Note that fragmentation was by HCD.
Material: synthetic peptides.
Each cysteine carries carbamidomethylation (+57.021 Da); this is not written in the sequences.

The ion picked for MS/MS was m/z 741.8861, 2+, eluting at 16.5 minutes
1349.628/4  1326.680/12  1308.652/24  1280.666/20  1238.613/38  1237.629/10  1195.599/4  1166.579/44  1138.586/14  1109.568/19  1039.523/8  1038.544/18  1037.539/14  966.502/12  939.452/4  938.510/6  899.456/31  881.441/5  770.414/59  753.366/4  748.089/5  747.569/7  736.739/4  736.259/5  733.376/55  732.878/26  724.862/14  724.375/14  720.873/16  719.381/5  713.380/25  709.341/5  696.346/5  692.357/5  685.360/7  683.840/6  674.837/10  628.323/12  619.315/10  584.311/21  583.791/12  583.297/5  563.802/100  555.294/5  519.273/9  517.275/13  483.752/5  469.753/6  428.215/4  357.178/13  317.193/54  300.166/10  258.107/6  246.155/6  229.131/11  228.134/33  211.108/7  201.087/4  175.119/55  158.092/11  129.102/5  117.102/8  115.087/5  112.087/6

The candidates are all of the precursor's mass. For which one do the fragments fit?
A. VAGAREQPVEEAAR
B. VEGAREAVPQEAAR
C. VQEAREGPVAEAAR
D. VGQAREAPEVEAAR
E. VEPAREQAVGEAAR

C = VQEAREGPVAEAAR. Matched b and y ions by option: 15 for A, 14 for B, 22 for C, 12 for D and 12 for E.

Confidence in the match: almost certain
Peak labels:
563.802 y11++
770.414 y8
733.376 precursor-NH3++
175.119 y1
317.193 y3
1166.579 b11
1238.613 y12-NH3
228.134 b2
899.456 y9
732.878 precursor-H2O++
1308.652 b13
584.311 b5
1280.666 a13
1109.568 y11-NH3
1038.544 y10-NH3
1138.586 a11
1037.539 b10
517.275 y5
357.178 b3
966.502 b9
583.791 b11++
628.323 y12++
158.092 y1-NH3
229.131 y2-NH3
619.315 b12++
300.166 y3-NH3
1237.629 b12
519.273 b10++
211.108 b2-NH3
258.107 internal QE
683.840 y13-NH3++
246.155 y2
112.087 R-NH3 immonium
938.510 a9
483.752 b9++
692.357 y13++
555.294 y11-NH3++
881.441 y9-H2O
201.087 internal EA
428.215 b4